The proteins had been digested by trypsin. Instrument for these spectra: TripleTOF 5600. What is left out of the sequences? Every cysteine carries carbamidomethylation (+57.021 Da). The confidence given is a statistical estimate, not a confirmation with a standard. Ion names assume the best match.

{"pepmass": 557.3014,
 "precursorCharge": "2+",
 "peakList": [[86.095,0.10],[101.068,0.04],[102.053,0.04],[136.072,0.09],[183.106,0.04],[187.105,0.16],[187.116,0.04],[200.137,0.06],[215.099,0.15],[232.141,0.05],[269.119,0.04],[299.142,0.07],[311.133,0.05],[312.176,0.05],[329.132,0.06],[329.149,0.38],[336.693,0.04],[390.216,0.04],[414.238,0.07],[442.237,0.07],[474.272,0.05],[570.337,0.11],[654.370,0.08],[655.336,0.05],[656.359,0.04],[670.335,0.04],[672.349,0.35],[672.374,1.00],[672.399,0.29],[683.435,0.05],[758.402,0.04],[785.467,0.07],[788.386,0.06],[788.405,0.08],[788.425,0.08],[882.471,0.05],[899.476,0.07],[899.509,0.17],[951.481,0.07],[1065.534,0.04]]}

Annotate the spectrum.
  232.141 y2 +GR
  474.272 y4 +LE
  672.374 y6 +PT
  336.693 y6^2
  785.467 y7 +I
  899.509 y8 +N
  329.149 b3 +DVN
  442.237 b4 +I
  882.471 b8
  654.370 y6-H2O
  655.336 y6-NH3
  311.133 b3-H2O
  187.105 a2
  414.238 a4
  86.095 immonium L/I

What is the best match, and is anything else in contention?
DVNIPTLEGR (prob. 99%)